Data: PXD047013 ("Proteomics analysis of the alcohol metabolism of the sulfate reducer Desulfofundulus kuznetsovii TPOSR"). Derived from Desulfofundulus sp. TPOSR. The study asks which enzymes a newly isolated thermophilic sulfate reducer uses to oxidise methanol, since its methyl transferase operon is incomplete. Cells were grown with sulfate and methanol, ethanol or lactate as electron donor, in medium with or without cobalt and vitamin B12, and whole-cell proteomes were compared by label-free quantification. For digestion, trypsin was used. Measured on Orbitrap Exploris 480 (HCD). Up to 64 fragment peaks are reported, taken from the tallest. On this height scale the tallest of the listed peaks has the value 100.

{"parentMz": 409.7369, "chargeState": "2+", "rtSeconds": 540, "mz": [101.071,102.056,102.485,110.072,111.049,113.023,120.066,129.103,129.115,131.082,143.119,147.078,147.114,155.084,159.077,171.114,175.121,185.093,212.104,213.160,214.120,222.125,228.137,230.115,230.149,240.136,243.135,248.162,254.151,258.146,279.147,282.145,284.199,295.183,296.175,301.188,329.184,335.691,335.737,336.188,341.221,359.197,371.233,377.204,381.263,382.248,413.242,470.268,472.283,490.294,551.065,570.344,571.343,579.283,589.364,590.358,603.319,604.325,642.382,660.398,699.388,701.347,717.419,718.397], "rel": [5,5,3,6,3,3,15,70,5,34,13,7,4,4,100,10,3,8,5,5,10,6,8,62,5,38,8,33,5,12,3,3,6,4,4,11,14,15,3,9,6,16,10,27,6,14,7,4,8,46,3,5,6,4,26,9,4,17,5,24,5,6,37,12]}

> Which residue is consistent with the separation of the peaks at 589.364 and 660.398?
It works out to 71.034, which fits alanine (A) (residue mass 71.037).

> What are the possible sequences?
TGAVIEKT - secure

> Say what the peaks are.
102.056 = y(1)-18, 120.066 = y(1), 131.082 = a(2), 143.119 = int(AV-28), 159.077 = b(2), 171.114 = int(AV), 212.104 = b(3)-18, 213.160 = int(VI), 228.137 = int(GAV), 230.115 = b(3), 230.149 = y(2)-18, 240.136 = int(EK-18), 243.135 = int(IE), 248.162 = y(2), 258.146 = int(EK), 284.199 = int(AVI), 295.183 = y(5)(2+), 301.188 = a(4), 329.184 = b(4), 341.221 = int(GAVI), 359.197 = y(3)-18, 371.233 = int(IEK), 377.204 = y(3), 413.242 = int(AVIE), 472.283 = y(4)-18, 490.294 = y(4), 571.343 = y(5)-18, 589.364 = y(5), 642.382 = y(6)-18, 660.398 = y(6), 717.419 = y(7)

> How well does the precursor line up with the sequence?
The deviation from the calculated m/z of 409.7345 is +5.8 ppm.

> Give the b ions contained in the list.
b2, b3 and b4.

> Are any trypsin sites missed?
1 in total, after K7.

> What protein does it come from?
Elongation factor P (efp, A0A6N7IPY8, Desulfofundulus thermobenzoicus), residues 46 to 53; the same sequence is also encoded elsewhere (other genes: 1).